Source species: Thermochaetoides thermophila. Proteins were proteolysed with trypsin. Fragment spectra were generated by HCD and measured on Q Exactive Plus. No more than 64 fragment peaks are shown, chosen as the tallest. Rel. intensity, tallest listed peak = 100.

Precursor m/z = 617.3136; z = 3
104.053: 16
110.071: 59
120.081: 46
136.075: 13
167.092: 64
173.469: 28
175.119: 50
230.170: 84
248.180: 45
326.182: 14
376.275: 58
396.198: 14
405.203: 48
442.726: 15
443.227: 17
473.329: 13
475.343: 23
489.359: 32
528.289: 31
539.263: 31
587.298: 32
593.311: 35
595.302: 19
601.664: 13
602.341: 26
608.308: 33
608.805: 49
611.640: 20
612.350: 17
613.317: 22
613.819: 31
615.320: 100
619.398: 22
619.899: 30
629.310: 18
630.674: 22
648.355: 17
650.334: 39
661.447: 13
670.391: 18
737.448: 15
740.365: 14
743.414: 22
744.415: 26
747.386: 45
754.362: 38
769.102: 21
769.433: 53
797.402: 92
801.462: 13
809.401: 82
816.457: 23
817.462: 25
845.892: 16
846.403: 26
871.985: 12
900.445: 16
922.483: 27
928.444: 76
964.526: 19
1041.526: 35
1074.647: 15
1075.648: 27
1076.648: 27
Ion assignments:
104.05 imm(M)
110.07 imm(H)
120.08 imm(F)
175.12 y1
230.17 intact tag
326.18 y3-NH3
396.20 y7-H2O^2
405.20 y7^2
528.29 y5
593.31 b3
611.64 parent-NH3^3
615.32 y6
629.31 y11^2
650.33 b4
754.36 b11^2
797.40 b5
809.40 y7
900.45 a6
922.48 y8
928.44 b6
1041.53 b7
Proposed sequence: [TMT6plex]-FTDGFMIH[Carbamidomethyl]SGQPAR
Confidence: 0.90
Runners-up: none in contention
Precursor mass error: +2.5 ppm
Bond coverage: 9 of 13
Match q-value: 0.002
Source protein: 40S ribosomal protein S3 (CTHT_0026360, G0S6I7)
Taxon: Chaetomium thermophilum